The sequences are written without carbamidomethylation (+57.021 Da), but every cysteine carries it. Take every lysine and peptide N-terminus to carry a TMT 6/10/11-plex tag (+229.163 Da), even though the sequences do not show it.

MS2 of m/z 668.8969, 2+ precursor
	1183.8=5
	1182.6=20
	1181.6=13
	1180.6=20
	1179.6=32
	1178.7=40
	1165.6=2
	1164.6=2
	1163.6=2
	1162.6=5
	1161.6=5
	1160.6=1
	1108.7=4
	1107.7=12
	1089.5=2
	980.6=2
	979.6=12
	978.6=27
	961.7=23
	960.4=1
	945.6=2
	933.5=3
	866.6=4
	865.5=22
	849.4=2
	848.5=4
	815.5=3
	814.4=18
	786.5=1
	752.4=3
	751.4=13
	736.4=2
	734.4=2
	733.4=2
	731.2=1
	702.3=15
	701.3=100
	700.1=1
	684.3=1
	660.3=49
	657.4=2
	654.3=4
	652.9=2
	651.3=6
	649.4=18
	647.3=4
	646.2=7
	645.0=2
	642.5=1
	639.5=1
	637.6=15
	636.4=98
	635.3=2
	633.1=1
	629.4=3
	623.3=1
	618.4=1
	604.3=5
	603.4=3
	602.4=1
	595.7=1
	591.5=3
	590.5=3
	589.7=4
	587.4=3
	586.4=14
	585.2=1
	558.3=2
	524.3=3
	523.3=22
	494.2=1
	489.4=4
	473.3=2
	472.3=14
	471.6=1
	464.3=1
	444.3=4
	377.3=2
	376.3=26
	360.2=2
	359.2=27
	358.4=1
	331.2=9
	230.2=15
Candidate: ELNDLFK (prob. 99%)
Mods: only the fixed ones
Cleavages seen: 6 of 6
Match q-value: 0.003
Organism: Homo sapiens
Neutral mass: 1335.779 Da
Fragment assignments:
y1	376.3
y2	523.3
y3	636.4
y4	751.4
y5	865.5
y6	978.6
b1	359.2
b2	472.3
b3	586.4
b4	701.3
b5	814.4
y4-H2O	733.4
y5-NH3	848.5
a1	331.2
a2	444.3
a6	933.5
parent-H2O++	660.3
b1 M+1	360.2
y1 M+1	377.3
b2 M+1	473.3
y2 M+1	524.3
b3 M+1	587.4
b4 M+1	702.3
y4 M+1	752.4
b5 M+1	815.5
y5-NH3 M+1	849.4
y5 M+1	866.6
y6 M+1	979.6

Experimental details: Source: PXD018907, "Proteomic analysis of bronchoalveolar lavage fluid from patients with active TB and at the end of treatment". The specimen is from Homo sapiens. BALF supernatant filtered, concentrated, albumin/IgG depleted, acetone precipitated, FASP trypsin digestion, TMT 10-plex labelling, pooled, C18 StageTip high-pH fractionation (10 fractions); nanoLC C18, Orbitrap Fusion Lumos, positive DDA SPS-MS3. The digestion used trypsin. Fragment spectra were generated by CID and measured on Orbitrap Fusion Lumos. The fragment scans are low resolution (about ±0.5 m/z).